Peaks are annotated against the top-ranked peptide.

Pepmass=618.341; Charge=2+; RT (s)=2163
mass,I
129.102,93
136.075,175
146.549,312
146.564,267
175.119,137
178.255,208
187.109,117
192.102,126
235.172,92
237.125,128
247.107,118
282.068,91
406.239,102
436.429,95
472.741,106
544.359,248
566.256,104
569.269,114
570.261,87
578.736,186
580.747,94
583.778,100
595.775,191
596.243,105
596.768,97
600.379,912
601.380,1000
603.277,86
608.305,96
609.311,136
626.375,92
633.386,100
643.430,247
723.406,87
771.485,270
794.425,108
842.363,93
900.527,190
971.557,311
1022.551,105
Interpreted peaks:
mz,ion
175.119,y1 +R
544.359,y5
643.430,y6 +V
771.485,y7 +Q
900.527,y8 +E
971.557,y9 +A
247.107,b2-H2O
237.125,a2
136.075,Y immonium
Sequence: YTAEQVAAVKR
Confidence in the match: 99%
Mods: none; Chemical formula: C54H90N16O17; Calculated monoisotopic mass: 1234.6670 Da; Cleavages seen: 6 of 10; Source protein: DnaJ homolog subfamily B member 12 (DNAJB12, Q9NXW2); Residues: 94-104; Protein's organism: Homo sapiens; Precursor neutral mass: 1234.667 Da

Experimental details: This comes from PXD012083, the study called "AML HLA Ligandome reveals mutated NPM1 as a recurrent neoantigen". Organism(s): Homo sapiens. Recorded for this sample: clinical group: acute myeloid leukemia; extract: HLA-bound peptides (immunoprecipitation). Measurement was carried out with no protease digestion. Fragmented using HCD.